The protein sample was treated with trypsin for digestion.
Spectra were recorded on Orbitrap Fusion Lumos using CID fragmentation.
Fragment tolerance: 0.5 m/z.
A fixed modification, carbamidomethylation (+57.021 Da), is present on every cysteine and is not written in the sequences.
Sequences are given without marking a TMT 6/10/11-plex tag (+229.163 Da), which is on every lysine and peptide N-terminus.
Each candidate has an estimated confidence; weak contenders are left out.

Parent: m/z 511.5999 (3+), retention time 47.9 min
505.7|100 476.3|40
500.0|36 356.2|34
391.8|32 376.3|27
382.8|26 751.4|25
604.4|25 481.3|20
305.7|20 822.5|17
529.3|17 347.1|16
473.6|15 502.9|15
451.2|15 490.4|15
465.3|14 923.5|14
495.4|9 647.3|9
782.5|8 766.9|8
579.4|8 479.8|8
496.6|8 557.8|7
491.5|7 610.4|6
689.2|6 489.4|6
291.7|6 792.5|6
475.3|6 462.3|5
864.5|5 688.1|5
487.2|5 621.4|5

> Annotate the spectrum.
505.7 → p-H2O³⁺
476.3 → y(4)
356.2 → b(4)²⁺
391.8 → b(5)²⁺
376.3 → y(6)²⁺
382.8 → b(5)-H2O²⁺
751.4 → y(6)
604.4 → y(5)
481.3 → b(2)
305.7 → b(3)²⁺
822.5 → y(7)
529.3 → b(7)²⁺
465.3 → b(6)²⁺
923.5 → y(8)
782.5 → b(5)
557.8 → b(8)²⁺
610.4 → b(3)
462.3 → y(8)²⁺

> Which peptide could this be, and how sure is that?
* NHETAFQGMLR (confidence 99%)

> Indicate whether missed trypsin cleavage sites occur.
Missed cleavages: none.